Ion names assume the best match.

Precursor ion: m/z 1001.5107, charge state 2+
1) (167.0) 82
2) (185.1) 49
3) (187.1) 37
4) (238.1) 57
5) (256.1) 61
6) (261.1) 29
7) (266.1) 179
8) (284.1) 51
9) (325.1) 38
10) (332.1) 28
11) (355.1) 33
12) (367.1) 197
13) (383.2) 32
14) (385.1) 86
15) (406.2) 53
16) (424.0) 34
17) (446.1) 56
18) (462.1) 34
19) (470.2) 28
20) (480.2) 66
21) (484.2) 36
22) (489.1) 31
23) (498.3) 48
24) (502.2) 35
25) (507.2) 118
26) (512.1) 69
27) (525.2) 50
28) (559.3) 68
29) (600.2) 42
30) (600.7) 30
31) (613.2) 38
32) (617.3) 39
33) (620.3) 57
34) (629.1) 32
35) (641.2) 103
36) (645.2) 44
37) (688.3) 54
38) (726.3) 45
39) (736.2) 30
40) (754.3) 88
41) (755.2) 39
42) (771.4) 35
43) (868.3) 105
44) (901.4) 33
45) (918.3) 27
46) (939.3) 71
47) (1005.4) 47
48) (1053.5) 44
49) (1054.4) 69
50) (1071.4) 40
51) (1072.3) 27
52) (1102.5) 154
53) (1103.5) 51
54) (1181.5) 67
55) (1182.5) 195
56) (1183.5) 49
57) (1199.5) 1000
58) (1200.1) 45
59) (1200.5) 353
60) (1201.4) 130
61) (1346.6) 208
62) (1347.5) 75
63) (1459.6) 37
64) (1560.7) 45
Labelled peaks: 238.1 b3-H2O+, 256.1 b3+, 261.1 y2+, 325.1 b4-H2O+, 332.1 y3+, 446.1 y4+, 525.2 b6-H2O+, 559.3 y5+, 688.3 y6+, 901.4 y8-NH3+, 1005.4 y9+, 1102.5 y10+, 1103.5 y10+ isotope, 1181.5 y11-H2O+, 1182.5 y11-NH3+, 1183.5 y11-NH3+ isotope, 1199.5 y11+, 1346.6 y12+, 1347.5 y12+ isotope, 1459.6 y13+, 1560.7 y14+
Suggested sequence: SAPSVTLFPPSTEELNANK
Estimated probability: 0.99
Alternative assignments: none close
Formula: C88H140N22O31
Theoretical neutral mass: 2001.0055 Da
Explained intensity: 46%
Measured neutral mass: 2001.007 Da

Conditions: The proteins underwent trypsin digestion. Ions fragmented via HCD. MS2 resolution: low (0.5 m/z tolerance).